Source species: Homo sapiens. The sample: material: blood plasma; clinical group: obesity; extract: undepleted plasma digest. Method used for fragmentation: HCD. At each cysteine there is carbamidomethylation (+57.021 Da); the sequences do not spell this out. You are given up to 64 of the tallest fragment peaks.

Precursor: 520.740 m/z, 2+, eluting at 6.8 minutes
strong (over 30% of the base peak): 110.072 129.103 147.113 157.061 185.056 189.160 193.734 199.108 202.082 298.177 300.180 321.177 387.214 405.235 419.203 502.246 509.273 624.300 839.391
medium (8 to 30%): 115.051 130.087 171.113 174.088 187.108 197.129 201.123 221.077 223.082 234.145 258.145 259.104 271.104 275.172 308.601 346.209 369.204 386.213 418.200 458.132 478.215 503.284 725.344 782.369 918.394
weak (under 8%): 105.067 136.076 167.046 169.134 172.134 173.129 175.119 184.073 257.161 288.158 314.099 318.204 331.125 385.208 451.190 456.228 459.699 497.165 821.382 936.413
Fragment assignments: 129.103 y1-H2O, 130.087 y1-NH3, 136.076 immonium Y, 147.113 y1, 174.088 a2, 184.073 b2-H2O, 185.056 b2-NH3, 202.082 b2, 257.161 y2-H2O, 258.145 y2-NH3, 259.104 b3, 275.172 y2, 331.125 GGTN[Deamidated] internal, 346.209 y3, 509.273 y4, 624.300 y5, 725.344 y6, 782.369 y7, 821.382 y8-H2O, 839.391 y8
Call: NSGGTN[Deamidated]YAQK (confidence 99%)
Backbone bonds with an ion: 8 of 9
Measured neutral mass: 1039.465 Da
Order taken from the database: N1-S2